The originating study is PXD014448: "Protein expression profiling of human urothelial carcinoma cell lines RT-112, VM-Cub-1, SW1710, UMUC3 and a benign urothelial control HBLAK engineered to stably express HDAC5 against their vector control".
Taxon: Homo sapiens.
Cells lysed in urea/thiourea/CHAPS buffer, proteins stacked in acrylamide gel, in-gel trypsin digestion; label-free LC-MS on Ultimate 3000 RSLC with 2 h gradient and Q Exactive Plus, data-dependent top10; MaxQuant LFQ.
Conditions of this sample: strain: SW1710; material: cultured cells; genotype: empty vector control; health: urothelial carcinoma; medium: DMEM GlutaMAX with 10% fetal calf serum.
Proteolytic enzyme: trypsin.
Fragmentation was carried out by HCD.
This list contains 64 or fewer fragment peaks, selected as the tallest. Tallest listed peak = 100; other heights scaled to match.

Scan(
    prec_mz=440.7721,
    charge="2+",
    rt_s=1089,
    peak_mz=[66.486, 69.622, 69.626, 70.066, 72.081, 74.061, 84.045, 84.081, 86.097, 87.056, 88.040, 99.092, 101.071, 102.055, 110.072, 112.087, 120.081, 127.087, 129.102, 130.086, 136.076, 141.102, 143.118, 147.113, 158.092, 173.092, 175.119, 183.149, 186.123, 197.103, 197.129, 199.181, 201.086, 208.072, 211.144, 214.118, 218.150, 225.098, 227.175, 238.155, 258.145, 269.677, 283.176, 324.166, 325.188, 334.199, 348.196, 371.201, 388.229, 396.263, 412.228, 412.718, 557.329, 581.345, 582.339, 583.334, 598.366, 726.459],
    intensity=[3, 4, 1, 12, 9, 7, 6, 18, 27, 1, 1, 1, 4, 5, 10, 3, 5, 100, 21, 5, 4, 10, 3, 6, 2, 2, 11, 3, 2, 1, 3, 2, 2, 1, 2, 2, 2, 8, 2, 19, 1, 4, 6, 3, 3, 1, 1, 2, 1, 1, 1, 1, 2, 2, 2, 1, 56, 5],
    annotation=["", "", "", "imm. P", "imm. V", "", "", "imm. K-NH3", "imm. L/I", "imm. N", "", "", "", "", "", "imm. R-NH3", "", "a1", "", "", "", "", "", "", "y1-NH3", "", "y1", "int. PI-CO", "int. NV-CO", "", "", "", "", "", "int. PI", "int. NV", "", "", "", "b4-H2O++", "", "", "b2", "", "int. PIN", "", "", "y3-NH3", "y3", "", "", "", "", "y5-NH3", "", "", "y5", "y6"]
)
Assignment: (cam)-PKPINVR
Certainty: 0.80
Alternatives: none of these (0.20)